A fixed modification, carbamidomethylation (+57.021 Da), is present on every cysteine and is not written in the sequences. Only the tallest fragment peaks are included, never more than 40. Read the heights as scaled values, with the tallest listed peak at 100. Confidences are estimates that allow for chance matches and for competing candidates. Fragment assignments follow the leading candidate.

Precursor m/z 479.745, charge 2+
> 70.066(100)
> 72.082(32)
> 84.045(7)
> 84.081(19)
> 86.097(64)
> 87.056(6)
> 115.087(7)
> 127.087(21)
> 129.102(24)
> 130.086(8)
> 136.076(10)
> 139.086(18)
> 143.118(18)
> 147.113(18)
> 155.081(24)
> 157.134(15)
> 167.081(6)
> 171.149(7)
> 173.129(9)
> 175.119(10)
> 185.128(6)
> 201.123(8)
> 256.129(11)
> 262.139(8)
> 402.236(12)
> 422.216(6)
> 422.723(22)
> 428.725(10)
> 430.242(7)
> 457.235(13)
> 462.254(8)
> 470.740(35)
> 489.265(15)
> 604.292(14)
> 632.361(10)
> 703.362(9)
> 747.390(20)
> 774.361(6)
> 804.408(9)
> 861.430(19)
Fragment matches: Imm-P = 70.066 | Imm-V = 72.082 | Imm-K-17 = 84.081 | a2 = 127.087 | y1-18 = 129.102 | y1-17 = 130.086 | y1 = 147.113 | b2 = 155.081 | internal TV-28 = 173.129 | internal TV = 201.123 | b3 = 256.129 | y4 = 402.236 | y9-18^2 = 422.216 | p-18^2 = 470.740 | y5 = 489.265 | y6 = 604.292 | y7 = 703.362 | y8 = 804.408 | y9 = 861.430
ID: PGTVDSPGTK
Probability: 0.99
Modifications: none
Matched intensity: 59%
Bond coverage: 7 of 9
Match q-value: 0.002
Termini: one end was not made by the enzyme
Stretches of unproven order: P7-T9

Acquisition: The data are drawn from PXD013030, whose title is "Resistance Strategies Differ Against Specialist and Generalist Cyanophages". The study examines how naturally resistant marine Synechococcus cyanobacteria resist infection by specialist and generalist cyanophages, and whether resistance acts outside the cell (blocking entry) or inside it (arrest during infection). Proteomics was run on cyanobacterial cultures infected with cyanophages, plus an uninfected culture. Sample details: organism: Synechococcus; treatment: uninfected. The enzyme used for digestion was trypsin. Fragment spectra were generated by HCD and measured on Q Exactive.